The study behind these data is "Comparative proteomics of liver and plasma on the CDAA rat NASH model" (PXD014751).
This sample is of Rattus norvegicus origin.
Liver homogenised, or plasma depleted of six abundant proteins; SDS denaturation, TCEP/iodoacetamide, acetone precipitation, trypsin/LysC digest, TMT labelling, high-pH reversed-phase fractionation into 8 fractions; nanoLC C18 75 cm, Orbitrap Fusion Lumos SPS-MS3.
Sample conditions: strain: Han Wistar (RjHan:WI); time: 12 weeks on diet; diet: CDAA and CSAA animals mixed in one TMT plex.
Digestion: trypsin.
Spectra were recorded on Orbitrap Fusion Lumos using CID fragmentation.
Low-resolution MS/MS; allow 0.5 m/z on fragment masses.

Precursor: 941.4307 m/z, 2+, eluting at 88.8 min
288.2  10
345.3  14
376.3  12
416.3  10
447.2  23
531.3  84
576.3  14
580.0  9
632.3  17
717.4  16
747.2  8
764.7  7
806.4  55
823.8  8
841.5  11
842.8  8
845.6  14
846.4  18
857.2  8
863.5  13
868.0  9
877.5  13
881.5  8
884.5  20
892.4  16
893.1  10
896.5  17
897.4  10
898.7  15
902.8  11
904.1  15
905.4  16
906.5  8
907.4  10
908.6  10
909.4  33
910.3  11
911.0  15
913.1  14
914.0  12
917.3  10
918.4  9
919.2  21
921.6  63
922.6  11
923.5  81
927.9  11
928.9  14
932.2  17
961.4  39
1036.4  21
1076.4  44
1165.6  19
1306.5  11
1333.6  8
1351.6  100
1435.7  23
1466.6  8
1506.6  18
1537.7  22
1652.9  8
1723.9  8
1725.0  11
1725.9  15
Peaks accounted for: b1+ at 345.3, y1+ at 376.3, b2+ at 416.3, y2+ at 447.2, b3+ at 531.3, y3+ at 576.3, b5+ at 717.4, y5+ at 806.4, b6+ at 846.4, y6+ at 921.6, y6+ isotope at 922.6, b7+ at 961.4, y7+ at 1036.4, b8+ at 1076.4, y8+ at 1165.6, b10+ at 1306.5, y10-H2O+ at 1333.6, y10+ at 1351.6, b11+ at 1435.7, y11+ at 1466.6, b12+ at 1506.6, y12+ at 1537.7
Candidate: [TMT6plex]-DADGEEDDTEEAK[TMT6plex] (99%)
PTMs: a TMT 6/10/11-plex tag on the N-terminus and a TMT 6/10/11-plex tag on K13 | Mass error: -3.2 ppm | Intensity explained: 52% | From protein: RNA helicase aquarius (Aqr, A6HP79) | Protein positions: 763-775 | Species: Rattus norvegicus | Order not fixed by the main ion series: G4-E5, T9-E10